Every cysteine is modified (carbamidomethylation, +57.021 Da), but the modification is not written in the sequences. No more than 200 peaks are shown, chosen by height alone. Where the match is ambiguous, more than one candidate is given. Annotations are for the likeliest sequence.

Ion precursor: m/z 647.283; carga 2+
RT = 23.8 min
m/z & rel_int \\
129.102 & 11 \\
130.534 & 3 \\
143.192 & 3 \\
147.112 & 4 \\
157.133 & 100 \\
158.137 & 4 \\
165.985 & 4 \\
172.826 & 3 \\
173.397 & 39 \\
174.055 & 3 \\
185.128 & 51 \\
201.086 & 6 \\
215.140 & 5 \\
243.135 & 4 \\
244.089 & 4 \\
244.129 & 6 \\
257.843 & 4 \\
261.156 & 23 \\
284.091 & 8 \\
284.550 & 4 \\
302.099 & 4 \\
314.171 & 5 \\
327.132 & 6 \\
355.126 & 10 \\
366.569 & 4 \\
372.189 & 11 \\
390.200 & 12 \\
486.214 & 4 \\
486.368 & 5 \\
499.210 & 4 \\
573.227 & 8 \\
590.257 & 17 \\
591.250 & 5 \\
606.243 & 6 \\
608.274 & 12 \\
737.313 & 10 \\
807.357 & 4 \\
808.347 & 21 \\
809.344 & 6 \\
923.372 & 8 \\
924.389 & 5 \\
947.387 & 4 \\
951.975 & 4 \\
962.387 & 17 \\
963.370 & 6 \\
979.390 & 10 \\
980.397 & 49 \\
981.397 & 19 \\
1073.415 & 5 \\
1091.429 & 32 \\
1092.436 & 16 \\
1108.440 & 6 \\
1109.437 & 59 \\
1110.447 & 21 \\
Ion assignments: y1 +K (147.112), y2 +N (261.156), y3 +E (390.200), y4 +W(+31.99) (608.274), y5 +E (737.313), y6 +A (808.347), y7 +D (923.372), y8 +G (980.397), y9 +E (1109.437), b2 +AL (185.128), b3 +E (314.171), b5 +GD (486.214), y1-H2O (129.102), y2-NH3 (244.129), y3-H2O (372.189), y4-H2O (590.257), y4-NH3 (591.250), y8-H2O (962.387), y8-NH3 (963.370), y9-H2O (1091.429), a2 (157.133), int AE (201.086), int LE-CO (215.140), int LE (243.135), int EGD (302.099), a2 M+1 (158.137), y6 M+1 (809.344), y8 M+1 (981.397), y9-H2O M+1 (1092.436), y9 M+1 (1110.447)
Possible peptides:
1. ALEGDAEW(+31.99)ENK, very likely, 90%
PTMs: dioxidation on W8
Molecular formula: C54H80N14O23
Calculated mass: 1292.5521 Da
Bonds covered: 9 of 10
Protein's organism: Ferrimicrobium acidiphilum

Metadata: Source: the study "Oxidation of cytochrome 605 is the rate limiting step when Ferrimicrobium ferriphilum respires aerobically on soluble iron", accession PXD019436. The sample derives from Ferrimicrobium acidiphilum DSM 19497. Sample conditions: run type: fraction series; strain: DSM 19497; material: cells; fraction: basic reverse phase fraction 12. The sample was digested using trypsin. How were the spectra acquired? On Orbitrap Fusion, using HCD.